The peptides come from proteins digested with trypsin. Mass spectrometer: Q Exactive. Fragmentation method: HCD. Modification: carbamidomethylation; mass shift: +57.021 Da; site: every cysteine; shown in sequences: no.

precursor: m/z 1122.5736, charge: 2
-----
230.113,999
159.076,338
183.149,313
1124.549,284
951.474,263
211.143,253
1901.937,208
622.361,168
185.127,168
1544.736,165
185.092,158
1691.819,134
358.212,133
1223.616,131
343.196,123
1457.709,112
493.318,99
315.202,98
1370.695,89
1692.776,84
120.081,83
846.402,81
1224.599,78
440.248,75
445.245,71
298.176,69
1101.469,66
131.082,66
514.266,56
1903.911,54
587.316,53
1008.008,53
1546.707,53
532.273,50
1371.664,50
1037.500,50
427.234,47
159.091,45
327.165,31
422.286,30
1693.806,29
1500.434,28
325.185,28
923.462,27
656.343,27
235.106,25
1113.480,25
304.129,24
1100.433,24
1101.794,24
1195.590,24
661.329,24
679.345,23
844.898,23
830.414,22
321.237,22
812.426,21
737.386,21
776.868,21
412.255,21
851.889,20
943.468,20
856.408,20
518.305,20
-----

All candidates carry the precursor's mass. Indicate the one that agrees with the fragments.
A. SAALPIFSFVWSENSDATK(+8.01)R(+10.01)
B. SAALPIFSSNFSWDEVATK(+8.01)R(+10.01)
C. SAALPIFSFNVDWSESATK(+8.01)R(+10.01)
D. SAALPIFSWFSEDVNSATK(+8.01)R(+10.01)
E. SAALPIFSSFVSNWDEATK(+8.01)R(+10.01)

Answer: E, SAALPIFSSFVSNWDEATK(+8.01)R(+10.01). How many b and y ions does each candidate match? 15 for A, 16 for B, 15 for C, 16 for D and 22 for E.

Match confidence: firm
Fragment matches: immonium F at 120.081, a2 at 131.082, b2 at 159.076, immonium W at 159.091, LP-CO internal at 183.149, y1 at 185.127, LP internal at 211.143, b3 at 230.113, FS internal at 235.106, a4 at 315.202, y2 at 321.237, b4-H2O at 325.185, b4 at 343.196, PIF internal at 358.212, a5 at 412.255, y3 at 422.286, b5 at 440.248, PIFS internal at 445.245, y4 at 493.318, PIFSS internal at 532.273, y5 at 622.361, PIFSSF internal at 679.345, y6 at 737.386, y14++ at 846.402, y7 at 923.462, y16++ at 951.474, y17++ at 1008.008, y8 at 1037.500, y9 at 1124.549, y10 at 1223.616, y11 at 1370.695, y12 at 1457.709, y13 at 1544.736, y14 at 1691.819, y16 at 1901.937